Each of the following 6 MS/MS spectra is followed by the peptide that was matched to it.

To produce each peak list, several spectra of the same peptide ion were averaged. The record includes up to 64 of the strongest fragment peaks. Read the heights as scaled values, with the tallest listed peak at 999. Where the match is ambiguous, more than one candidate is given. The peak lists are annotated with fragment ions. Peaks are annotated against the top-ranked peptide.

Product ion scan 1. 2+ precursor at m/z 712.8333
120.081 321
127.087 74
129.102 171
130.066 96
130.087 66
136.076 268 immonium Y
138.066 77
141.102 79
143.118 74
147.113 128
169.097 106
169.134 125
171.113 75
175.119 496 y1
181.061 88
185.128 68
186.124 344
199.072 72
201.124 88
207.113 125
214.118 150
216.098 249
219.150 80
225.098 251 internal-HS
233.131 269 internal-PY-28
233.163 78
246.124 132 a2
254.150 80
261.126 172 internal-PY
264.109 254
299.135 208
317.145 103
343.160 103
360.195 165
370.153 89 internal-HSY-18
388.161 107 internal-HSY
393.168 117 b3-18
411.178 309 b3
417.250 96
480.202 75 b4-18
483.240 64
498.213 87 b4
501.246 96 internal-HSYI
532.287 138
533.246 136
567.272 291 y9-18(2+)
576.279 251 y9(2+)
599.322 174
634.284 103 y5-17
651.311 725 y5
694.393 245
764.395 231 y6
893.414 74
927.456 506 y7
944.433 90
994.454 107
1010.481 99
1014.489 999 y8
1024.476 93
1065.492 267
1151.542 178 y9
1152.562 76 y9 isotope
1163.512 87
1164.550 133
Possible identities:
1. SWHSYIPYTDR	confident
Formula: C66H89N17O19 | Calculated mass: 1423.6521 Da | Stretches of unproven order: S1-W2, P7-D10

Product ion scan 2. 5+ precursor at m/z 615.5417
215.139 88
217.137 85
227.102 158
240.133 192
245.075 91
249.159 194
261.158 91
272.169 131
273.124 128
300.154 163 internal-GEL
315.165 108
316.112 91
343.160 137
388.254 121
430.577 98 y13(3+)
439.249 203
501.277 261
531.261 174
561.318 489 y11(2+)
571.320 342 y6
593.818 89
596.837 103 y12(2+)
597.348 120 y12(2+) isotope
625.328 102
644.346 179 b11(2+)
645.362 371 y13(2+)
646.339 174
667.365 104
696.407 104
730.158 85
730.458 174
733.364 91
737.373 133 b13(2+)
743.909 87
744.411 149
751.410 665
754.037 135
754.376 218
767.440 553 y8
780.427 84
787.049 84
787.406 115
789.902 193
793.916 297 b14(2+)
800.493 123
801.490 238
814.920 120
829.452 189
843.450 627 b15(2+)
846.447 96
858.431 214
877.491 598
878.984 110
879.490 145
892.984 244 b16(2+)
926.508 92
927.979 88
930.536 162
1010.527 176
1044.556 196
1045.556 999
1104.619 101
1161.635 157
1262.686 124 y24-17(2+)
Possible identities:
1. TGNIFVLDRRN(+0.98)GELVVPAPEKPVPQGAAK	probable
Formula: C137H225N39O41 | Calculated mass: 3072.6720 Da | Stretches of unproven order: T1-N11, G12-E13, P19-K21, P22-V23, P24-K29

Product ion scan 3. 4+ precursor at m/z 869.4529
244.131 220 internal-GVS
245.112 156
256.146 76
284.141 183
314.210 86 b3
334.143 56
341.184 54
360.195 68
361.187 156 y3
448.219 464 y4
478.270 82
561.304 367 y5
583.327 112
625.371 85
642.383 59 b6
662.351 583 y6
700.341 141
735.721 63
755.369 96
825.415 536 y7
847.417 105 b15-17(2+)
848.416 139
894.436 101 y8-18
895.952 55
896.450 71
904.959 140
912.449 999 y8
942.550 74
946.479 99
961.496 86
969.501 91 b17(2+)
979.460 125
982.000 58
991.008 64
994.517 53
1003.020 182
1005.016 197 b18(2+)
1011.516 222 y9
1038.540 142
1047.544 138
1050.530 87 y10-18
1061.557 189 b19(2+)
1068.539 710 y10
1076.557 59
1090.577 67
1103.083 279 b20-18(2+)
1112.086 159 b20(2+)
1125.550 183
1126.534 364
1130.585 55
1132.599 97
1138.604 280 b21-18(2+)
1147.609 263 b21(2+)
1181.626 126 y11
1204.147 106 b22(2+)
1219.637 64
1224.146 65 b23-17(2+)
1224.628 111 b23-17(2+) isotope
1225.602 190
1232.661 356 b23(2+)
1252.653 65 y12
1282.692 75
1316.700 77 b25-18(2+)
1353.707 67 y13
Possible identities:
1. TVLTNLLDSDDVRHMLNALTALGVSYTLSADR	probable
Formula: C149H248N42O51S | Calculated mass: 3473.7824 Da | Stretches of unproven order: T1-L3, T4-L6, L7-N17, A30-R32

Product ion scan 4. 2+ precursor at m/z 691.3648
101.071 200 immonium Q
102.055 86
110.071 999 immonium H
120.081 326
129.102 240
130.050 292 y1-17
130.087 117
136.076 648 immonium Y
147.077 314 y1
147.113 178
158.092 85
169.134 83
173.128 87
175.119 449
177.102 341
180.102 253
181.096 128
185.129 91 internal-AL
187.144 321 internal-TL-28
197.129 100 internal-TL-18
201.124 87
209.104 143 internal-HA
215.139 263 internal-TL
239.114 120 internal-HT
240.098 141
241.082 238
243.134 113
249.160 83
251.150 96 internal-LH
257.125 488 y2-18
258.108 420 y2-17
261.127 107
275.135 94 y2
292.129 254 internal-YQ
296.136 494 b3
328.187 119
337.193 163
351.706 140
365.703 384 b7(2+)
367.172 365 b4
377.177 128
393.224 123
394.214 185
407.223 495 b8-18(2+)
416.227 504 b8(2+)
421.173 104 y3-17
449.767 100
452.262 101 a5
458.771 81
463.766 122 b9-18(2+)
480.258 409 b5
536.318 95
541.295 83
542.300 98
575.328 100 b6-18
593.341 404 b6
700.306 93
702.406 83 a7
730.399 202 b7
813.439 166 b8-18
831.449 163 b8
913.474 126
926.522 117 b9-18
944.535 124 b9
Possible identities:
1. TGHALLHTLYQQ	confident
Formula: C62H96N18O18 | Calculated mass: 1380.7150 Da | Stretches of unproven order: T1-H3

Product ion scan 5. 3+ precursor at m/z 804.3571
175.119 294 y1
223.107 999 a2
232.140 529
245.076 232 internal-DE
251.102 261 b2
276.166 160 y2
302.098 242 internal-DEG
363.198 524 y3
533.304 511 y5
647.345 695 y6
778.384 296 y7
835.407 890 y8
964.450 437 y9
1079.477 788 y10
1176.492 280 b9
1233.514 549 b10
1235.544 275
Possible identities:
1. SYQEYRDYAGVDEGMNGLSTR	confident
Formula: C101H151N29O38S | Calculated mass: 2410.0496 Da | Stretches of unproven order: S1-Y2, Q3-A9, G17-L18

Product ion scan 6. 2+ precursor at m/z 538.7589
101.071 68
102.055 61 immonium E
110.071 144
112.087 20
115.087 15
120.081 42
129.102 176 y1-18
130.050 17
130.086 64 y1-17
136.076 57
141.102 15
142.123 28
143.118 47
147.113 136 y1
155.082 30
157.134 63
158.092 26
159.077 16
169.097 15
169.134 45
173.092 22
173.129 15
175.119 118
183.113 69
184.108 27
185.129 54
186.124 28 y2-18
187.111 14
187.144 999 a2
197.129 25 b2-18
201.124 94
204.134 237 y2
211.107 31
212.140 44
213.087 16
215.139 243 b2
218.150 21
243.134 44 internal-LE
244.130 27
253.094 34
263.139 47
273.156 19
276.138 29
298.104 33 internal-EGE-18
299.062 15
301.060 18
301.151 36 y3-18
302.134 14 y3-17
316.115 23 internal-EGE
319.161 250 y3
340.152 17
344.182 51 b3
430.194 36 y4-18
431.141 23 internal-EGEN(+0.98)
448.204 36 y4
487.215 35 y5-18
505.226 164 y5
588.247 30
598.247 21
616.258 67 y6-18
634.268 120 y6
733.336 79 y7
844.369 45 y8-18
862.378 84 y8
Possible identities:
1. TLEVEGEN(+0.98)GK	confident
Formula: C44H73N11O20 | Calculated mass: 1075.5033 Da | Stretches of unproven order: T1-L2

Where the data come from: Taxonomy: Escherichia coli. Peptides were fragmented with HCD.